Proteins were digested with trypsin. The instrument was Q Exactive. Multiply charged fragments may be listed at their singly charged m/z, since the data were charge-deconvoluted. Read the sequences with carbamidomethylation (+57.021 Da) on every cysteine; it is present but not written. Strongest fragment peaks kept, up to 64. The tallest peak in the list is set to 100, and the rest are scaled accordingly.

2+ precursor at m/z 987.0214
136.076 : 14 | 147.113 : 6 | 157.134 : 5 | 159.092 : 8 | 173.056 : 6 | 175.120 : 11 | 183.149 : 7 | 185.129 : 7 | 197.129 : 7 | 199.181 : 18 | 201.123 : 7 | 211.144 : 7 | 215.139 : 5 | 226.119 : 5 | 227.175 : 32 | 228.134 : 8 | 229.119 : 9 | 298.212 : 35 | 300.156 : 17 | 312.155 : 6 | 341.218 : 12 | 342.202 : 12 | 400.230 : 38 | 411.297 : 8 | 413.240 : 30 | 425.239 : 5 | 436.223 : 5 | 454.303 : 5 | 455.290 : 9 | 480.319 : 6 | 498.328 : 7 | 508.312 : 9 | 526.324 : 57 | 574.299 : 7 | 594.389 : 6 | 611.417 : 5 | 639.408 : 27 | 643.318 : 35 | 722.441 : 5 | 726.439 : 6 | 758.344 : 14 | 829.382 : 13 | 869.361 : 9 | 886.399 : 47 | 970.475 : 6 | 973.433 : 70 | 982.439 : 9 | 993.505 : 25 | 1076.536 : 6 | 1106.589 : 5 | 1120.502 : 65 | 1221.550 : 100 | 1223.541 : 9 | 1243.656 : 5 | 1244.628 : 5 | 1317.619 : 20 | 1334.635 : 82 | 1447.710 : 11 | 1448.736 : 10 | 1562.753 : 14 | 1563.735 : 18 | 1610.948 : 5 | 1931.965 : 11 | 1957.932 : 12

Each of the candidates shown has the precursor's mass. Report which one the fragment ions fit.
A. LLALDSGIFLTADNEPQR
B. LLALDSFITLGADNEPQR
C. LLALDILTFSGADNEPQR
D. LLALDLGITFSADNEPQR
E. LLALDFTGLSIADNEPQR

It is C, LLALDILTFSGADNEPQR.

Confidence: 99%
Interpreted peaks:
* 157.134 = LA-28 internal
* 175.120 = y1
* 185.129 = LA internal
* 197.129 = LT-18 internal
* 199.181 = a2
* 201.123 = LD-28 internal
* 215.139 = LT internal
* 226.119 = PQ internal
* 227.175 = b2
* 229.119 = LD internal
* 298.212 = b3
* 300.156 = ALD internal
* 342.202 = LDI internal
* 400.230 = y3
* 411.297 = b4
* 413.240 = LALD internal
* 455.290 = LDIL internal
* 498.328 = a5
* 508.312 = b5-18
* 526.324 = b5
* 611.417 = a6
* 639.408 = b6
* 643.318 = y5
* 758.344 = y6
* 829.382 = y7
* 886.399 = y8
* 973.433 = y9
* 1120.502 = y10
* 1221.550 = y11
* 1317.619 = y12-17
* 1334.635 = y12
* 1447.710 = y13
* 1562.753 = y14